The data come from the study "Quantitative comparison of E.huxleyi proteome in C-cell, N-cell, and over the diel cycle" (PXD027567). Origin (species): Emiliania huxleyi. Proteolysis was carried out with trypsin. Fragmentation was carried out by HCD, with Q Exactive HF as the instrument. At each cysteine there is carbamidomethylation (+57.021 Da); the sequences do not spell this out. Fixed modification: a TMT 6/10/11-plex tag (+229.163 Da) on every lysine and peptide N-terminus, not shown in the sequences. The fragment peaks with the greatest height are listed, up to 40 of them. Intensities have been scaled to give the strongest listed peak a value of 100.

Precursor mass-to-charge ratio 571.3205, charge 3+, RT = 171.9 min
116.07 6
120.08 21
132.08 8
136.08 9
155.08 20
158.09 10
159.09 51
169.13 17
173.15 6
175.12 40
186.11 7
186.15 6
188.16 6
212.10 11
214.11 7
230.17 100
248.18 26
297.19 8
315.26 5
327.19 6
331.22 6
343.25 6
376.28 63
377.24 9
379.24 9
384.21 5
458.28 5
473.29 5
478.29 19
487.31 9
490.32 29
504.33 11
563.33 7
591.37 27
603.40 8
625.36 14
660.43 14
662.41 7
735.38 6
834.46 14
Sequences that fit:
#1 FTLAGDWTSQK [99%]
Theoretical neutral mass: 1710.9347 Da | Intensity explained: 51% | Backbone bonds with an ion: 7 of 10 | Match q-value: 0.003 | Protein: Amine oxidase (EHUX00137_LOCUS34661, A0A7S3WW15) | Measured neutral mass: 1710.940 Da | Order not fixed by the main ion series: G5-D6, W7-S9
Matched peaks: 120.08 [imm. F] | 159.09 [imm. W] | 230.17 [tag ion] | 376.28 [y1] | 377.24 [b1] | 478.29 [b2] | 487.31 [y2-NH3] | 504.33 [y2] | 591.37 [b3] | 662.41 [b4] | 834.46 [b6]